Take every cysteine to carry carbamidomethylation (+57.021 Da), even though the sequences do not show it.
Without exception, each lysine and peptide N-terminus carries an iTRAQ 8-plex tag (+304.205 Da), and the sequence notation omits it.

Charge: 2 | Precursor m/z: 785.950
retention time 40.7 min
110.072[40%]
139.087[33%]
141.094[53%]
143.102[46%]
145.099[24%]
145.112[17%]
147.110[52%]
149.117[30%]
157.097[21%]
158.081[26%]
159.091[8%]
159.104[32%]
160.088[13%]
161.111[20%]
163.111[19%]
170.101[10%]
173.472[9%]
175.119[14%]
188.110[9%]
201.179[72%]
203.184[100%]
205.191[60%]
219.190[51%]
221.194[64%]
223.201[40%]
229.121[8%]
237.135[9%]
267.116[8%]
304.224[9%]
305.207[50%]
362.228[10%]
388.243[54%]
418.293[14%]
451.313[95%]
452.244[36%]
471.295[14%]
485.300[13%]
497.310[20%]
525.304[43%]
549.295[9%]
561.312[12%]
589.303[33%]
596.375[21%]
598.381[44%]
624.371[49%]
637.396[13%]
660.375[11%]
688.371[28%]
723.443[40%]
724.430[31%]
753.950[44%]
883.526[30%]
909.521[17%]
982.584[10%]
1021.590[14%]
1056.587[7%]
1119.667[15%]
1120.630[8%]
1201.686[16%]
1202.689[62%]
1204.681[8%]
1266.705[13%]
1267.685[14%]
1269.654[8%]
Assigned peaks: 110.072: imm H | 159.091: imm W | 451.313: y1 | 452.244: b1 | 525.304: b2-CH4SO | 561.312: a2 | 589.303: b2 | 598.381: y2 | 624.371: b3-CH4SO | 660.375: a3 | 688.371: b3 | 723.443: b4-CH4SO | 753.950: prec-CH4SO^2 | 883.526: y4 | 909.521: b5-CH4SO | 982.584: y5 | 1056.587: b6-CH4SO
Matches: {"M(ox)HVVWFK": "98%"}
Modifications: oxidation on M1
Molecular formula: C61[13C]14H115N17[15N]2O15S
Monoisotopic mass: 1569.8951 Da
Bonds covered: 5 of 6
Residues whose order the peaks leave open: V4-W5

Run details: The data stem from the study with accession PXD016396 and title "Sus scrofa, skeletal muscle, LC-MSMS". Sample: Sus scrofa domesticus. The sample: run type: fraction series; strain: Duroc x Landrace x Large White crossbred; material: longissimus dorsi skeletal muscle; multiplexed diets: control (1.31% lysine), lysine deficiency (0.83% lysine), lysine rescue, pooled reference; fraction: 8. Proteins were proteolysed with trypsin. Instrument and fragmentation method: Orbitrap Fusion, HCD.